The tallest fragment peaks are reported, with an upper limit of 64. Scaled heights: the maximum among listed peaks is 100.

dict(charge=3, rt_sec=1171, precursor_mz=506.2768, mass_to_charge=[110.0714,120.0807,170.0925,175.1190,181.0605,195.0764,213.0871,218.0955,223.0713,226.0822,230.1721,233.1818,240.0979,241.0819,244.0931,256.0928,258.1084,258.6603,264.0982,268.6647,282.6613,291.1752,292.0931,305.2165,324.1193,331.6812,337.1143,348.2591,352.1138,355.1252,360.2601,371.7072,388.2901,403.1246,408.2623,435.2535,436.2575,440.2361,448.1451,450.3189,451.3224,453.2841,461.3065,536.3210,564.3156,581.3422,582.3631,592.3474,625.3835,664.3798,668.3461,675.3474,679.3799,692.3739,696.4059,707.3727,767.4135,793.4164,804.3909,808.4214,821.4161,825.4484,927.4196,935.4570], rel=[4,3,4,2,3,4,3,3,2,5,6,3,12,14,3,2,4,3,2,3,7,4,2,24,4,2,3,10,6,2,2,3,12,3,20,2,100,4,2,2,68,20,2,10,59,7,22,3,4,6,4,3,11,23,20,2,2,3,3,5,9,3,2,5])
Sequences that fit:
  (+304.21)-MQQENMK(+304.21) 0.99
Formula: C51[13C]14H111N13[15N]4O19S2; Monoisotopic mass: 1515.8035 Da; Intensity explained: 70%; Bonds covered: 6 of 6; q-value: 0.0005; Measured neutral mass: 1515.809 Da; Order taken from the database: none
Matched peaks: 226.0822 internal EN-H2O, 240.0979 internal QE-H2O, 244.0931 internal EN, 258.1084 internal QE, 305.2165 tag ion, 408.2623 a1, 436.2575 b1, 451.3224 y1, 536.3210 a2, 564.3156 b2, 582.3631 y2, 664.3798 a3, 675.3474 b3-NH3, 679.3799 y3-NH3, 692.3739 b3, 696.4059 y3, 804.3909 b4-NH3, 808.4214 y4-NH3, 821.4161 b4, 825.4484 y4, 935.4570 b5

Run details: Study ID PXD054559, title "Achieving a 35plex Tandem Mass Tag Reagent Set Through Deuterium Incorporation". The sample was sourced from Homo sapiens. The sample: material: cells. Digestion was done with trypsin. Fragmentation: HCD.